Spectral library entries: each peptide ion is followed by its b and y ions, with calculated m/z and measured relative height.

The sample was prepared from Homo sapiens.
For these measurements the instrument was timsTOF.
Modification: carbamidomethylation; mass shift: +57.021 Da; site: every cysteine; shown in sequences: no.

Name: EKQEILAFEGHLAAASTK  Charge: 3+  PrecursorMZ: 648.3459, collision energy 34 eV
248.160: 23 (y2)
335.193: 72 (y3)
386.203: 30 (b3)
406.230: 5 (y4)
428.238: 61 (y9^2)
477.267: 45 (y5)
492.759: 45 (y10^2)
515.246: 100 (b4)
548.304: 70 (y6)
566.293: 40 (y11^2)
601.812: 79 (y12^2)
628.330: 38 (b5)
658.354: 55 (y13^2)
661.388: 45 (y7)
714.896: 26 (y14^2)
741.414: 41 (b6)
769.404: 52 (b14^2)
779.417: 16 (y15^2)
798.447: 80 (y8)
812.451: 44 (b7)
843.446: 49 (y16^2)
855.468: 47 (y9)
898.963: 27 (b17^2)
959.520: 16 (b8)
984.511: 16 (y10)
1131.579: 21 (y11)
1145.584: 13 (b10)
1315.700: 13 (y13)

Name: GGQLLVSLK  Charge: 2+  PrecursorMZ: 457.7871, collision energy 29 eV
243.109: 100 (b3)
260.197: 85 (y2)
347.229: 53 (y3)
446.297: 68 (y4)
559.381: 45 (y5)
672.465: 63 (y6)
800.524: 34 (y7)

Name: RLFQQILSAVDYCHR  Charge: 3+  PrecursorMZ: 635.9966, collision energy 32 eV
312.178: 7 (y2)
318.140: 51 (y4^2)
337.193: 48 (b5^2)
417.261: 25 (b3)
472.209: 38 (y3)
493.793: 35 (b8^2)
504.222: 100 (y8^2)
545.319: 59 (b4)
635.272: 78 (y4)
673.378: 70 (b5)
750.299: 62 (y5)
786.462: 30 (b6)
849.367: 53 (y6)
920.404: 30 (y7)
1007.436: 35 (y8)
1057.615: 44 (b9)
1120.520: 44 (y9)
1233.604: 44 (y10)

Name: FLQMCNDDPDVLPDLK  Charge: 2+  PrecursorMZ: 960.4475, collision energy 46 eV
261.160: 100 (b2)
389.218: 38 (b3)
472.277: 78 (y4)
520.259: 40 (b4)
585.361: 48 (y5)
680.289: 43 (b5)
684.429: 21 (y6)
896.509: 87 (y8)
1011.536: 49 (y9)
1024.386: 9 (b8)
1126.563: 47 (y10)
1240.606: 45 (y11)
1335.534: 41 (b11)

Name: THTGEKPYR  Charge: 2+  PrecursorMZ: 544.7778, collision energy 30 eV
239.114: 70 (b2)
340.162: 100 (b3)
563.330: 50 (y4)
692.373: 43 (y5)
749.394: 36 (y6)
850.442: 38 (y7)

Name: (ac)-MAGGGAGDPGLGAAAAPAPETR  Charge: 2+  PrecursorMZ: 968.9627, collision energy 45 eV
416.160: 100 (b5)
487.197: 45 (b6)
544.218: 46 (b7)
659.245: 87 (b8)
756.298: 66 (b9)
1393.707: 28 (y15)
1450.729: 50 (y16)
1521.766: 46 (y17)

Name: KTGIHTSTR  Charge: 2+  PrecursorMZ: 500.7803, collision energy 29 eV
464.246: 100 (y4)
537.314: 88 (b5)
601.305: 79 (y5)
714.389: 46 (y6)
771.411: 73 (y7)
826.442: 35 (b8)
872.458: 50 (y8)

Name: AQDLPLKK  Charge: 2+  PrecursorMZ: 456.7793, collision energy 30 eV
275.208: 38 (y2)
315.130: 39 (b3)
388.292: 51 (y3)
428.214: 24 (b4)
485.345: 25 (y4)
598.429: 45 (y5)
638.351: 28 (b6)
713.456: 100 (y6)
841.514: 21 (y7)

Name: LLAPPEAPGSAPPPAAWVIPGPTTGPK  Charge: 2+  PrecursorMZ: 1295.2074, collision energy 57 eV
657.357: 100 (y7)
754.409: 63 (y8)
1004.541: 64 (b11)
1294.715: 30 (y13)
1295.699: 43 (b14)

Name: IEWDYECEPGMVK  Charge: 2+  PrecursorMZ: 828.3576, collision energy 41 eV
243.134: 80 (b2)
377.222: 100 (y3)
434.243: 46 (y4)
531.296: 74 (y5)
544.240: 76 (b4)
660.339: 48 (y6)
707.304: 88 (b5)
820.369: 77 (y7)
836.346: 20 (b6)
949.412: 19 (y8)
1112.475: 80 (y9)
1227.502: 9 (y10)
1410.534: 22 (b11)
1413.581: 33 (y11)

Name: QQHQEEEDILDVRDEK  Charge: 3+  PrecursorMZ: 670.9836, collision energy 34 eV
381.193: 46 (y6^2)
394.183: 49 (b3)
437.735: 72 (y7^2)
494.277: 54 (y8^2)
512.702: 35 (b8^2)
646.352: 16 (y5)
651.285: 10 (b5)
680.833: 41 (y11^2)
745.354: 24 (y12^2)
761.379: 100 (y6)
780.327: 39 (b6)
809.384: 38 (y13^2)
868.398: 51 (b14^2)
874.463: 76 (y7)
877.913: 67 (y14^2)
909.370: 24 (b7)
941.943: 56 (y15^2)
987.547: 17 (y8)
1024.397: 16 (b8)
1102.574: 9 (y9)
1137.481: 4 (b9)
1231.616: 29 (y10)

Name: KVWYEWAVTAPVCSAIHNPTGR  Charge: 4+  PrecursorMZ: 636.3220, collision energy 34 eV
430.241: 53 (y4)
476.752: 41 (y9^2)
544.284: 41 (y5)
556.767: 100 (y10^2)
577.313: 6 (b4)
582.298: 42 (b9^2)
606.301: 45 (y11^2)
654.828: 88 (y12^2)
681.343: 34 (y6)
690.346: 34 (y13^2)
706.356: 20 (b5)
740.870: 95 (y14^2)
790.404: 45 (y15^2)
794.427: 37 (y7)
865.464: 42 (y8)
892.435: 30 (b6)
952.496: 35 (y9)
963.472: 61 (b7)
1057.020: 51 (b18^2)
1062.541: 27 (b8)
1112.527: 6 (y10)
1163.588: 39 (b9)
1211.595: 21 (y11)
1308.648: 43 (y12)

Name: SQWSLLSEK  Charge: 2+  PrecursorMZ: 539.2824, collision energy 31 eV
363.187: 18 (y3)
476.271: 24 (y4)
489.209: 53 (b4)
589.356: 100 (y5)
676.388: 50 (y6)
862.467: 36 (y7)
990.525: 10 (y8)

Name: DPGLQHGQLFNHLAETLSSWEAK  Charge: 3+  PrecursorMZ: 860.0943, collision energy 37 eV
270.108: 51 (b3)
383.193: 42 (b4)
604.296: 91 (b11^2)
648.310: 99 (b6)
672.826: 61 (b12^2)
707.336: 66 (y6)
729.368: 37 (b13^2)
921.468: 30 (y8)
1050.510: 18 (y9)
1098.545: 100 (y19^2)
1116.545: 74 (b20^2)
1121.547: 28 (y10)
1155.087: 72 (y20^2)